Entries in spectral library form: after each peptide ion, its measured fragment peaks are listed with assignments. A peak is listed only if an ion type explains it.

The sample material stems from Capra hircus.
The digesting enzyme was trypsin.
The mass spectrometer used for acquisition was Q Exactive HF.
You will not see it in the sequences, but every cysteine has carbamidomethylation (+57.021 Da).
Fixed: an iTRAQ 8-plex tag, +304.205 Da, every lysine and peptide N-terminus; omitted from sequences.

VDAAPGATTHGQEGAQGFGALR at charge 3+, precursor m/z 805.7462
110.071(1000) [Imm-H]
155.082(175) [int PG]
175.119(303) [y1]
195.088(110) [int HG]
226.118(125) [int APG]
404.276(311) [b1]
416.261(70) [y4]
519.303(487) [b2]
590.342(373) [b3]
620.353(111) [y6]
661.377(555) [b4]
815.455(103) [b6]
876.466(296) [y9]
886.483(103) [b7]
1005.511(167) [y10]
1116.557(83) [y11-17]
1133.577(138) [y11]
1173.572(93) [y12-17]
1190.585(519) [y12]
1327.651(115) [y13]
Confidence in the match: 0.99

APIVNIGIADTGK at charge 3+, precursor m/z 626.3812
143.118(104) [int IG-28]
171.114(89) [int IG]
183.149(55) [int PI-28]
200.140(68) [int NI-28]
211.144(48) [int PI]
214.119(177) [int VN]
228.135(101) [int NI]
285.155(47) [int NIG]
305.209(125) [cleaved tag]
376.246(1000) [b1]
424.256(94) [int PIVN]
451.315(163) [y1]
473.297(74) [b2]
508.336(286) [y2]
558.388(129) [a3]
586.383(701) [b3]
609.384(222) [y3]
685.451(313) [b4]
724.409(170) [y4]
795.447(204) [y5]
799.494(588) [b5]
965.559(81) [y7]
969.600(204) [b7]
Confidence in the match: 0.99